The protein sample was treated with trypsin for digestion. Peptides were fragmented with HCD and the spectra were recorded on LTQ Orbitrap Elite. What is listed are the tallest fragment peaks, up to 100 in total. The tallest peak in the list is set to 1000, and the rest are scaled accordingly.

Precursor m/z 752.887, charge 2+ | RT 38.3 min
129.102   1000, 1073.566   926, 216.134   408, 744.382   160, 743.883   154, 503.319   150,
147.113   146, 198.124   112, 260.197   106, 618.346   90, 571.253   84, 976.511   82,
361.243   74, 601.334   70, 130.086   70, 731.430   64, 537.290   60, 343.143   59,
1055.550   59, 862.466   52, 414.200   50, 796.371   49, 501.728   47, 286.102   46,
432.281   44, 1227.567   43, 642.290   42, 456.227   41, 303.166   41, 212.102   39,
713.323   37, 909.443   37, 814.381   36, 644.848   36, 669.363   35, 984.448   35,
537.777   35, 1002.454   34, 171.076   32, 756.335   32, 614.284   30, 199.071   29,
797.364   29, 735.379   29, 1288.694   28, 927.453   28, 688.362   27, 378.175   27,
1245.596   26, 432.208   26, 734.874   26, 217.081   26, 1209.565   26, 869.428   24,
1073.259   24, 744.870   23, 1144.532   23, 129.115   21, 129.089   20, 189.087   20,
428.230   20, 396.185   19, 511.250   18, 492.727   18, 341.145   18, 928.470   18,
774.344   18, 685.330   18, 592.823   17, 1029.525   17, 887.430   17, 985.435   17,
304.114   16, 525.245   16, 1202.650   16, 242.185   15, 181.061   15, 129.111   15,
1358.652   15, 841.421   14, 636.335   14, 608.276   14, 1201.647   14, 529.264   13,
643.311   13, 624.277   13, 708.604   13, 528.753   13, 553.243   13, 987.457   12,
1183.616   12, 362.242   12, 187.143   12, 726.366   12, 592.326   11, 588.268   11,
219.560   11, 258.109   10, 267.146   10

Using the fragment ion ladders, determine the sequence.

Precursor record: m/z 752.887 | charge 2+ | neutral mass 1503.759 Da.

The y series is read from the C-terminus and starts from water plus a proton (19.018):
y1 147.113: +128.095 = K
y2 260.197: +113.084 = L/I
y3 361.243: +101.046 = T
y4 432.281: +71.038 = A
y5 503.319: +71.038 = A
y6 618.346: +115.027 = D
y7 731.430: +113.084 = L/I
y8 862.466: +131.036 = M
y9 976.511: +114.045 = N
y10 1073.566: +97.055 = P
y12 1288.694: +215.128 = a gap that fits K + S (order open)
Gap between the last y ion and the whole peptide (MH+): 216.07 = a gap that fits D + T, or E + S (order open)

The b ladder begins at 1.007 (a proton) and is read from the N-terminus:
b2 217.081: +216.074 = a gap that fits D + T, or E + S (order open)
b3 304.114: +87.033 = S
b4 432.208: +128.094 = K
b5 529.264: +97.056 = P
b6 643.311: +114.047 = N
b7 774.344: +131.033 = M
b8 887.430: +113.086 = L/I
b9 1002.454: +115.024 = D
b11 1144.532: +142.078 = a mass that would fit A + A
b13 1358.652: +214.120 = a gap that fits L/I + T (order open)
Subtracting water and the last b ion from MH+: 128.10 = K

The steps fix [216.074 Da]SKPNMLDAATLK, where a mass stands for residues that they leave open. L = Leu or Ile.

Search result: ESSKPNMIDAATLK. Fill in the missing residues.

The gap of 216.074 is ES, calculated 216.075.
Total: 1503.760 Da calculated, 1503.759 Da from the precursor.

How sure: 99%
Ion assignments: 129.102 y1-18, 1073.566 y10, 216.134 int SK, 744.382 parent-17^2, 743.883 parent-18^2, 503.319 y5, 147.113 y1, 198.124 int SK-18, 260.197 y2, 618.346 y6, 571.253 int PNMID, 976.511 y9, 361.243 y3, 601.334 y11^2, 130.086 y1-17, 731.430 y7, 537.290 y10^2, 343.143 int PNM, 1055.550 y10-18, 862.466 y8, 414.200 b4-18, 501.728 b9^2, 286.102 b3-18, 432.281 y4, 1227.567 b12-18, 642.290 int PNMIDA, 456.227 int PNMI, 303.166 int SSK, 212.102 int PN, 644.848 y12^2, 984.448 b9-18, 1002.454 b9, 756.335 b7-18, 614.284 b12-18^2, 199.071 b2-18, 1288.694 y12, 688.362 y13^2, 432.208 b4, 217.081 b2, 869.428 b8-18, 1144.532 b11, 189.087 a2, 511.250 b5-18, 492.727 b9-18^2, 774.344 b7, 592.823 y11-17^2, 887.430 b8, 985.435 b9-17, 304.114 b3, 242.185 y2-18, 1358.652 b13, 636.335 y12-17^2, 529.264 b5, 643.311 b6, 592.326 y11-18^2, 258.109 int DAA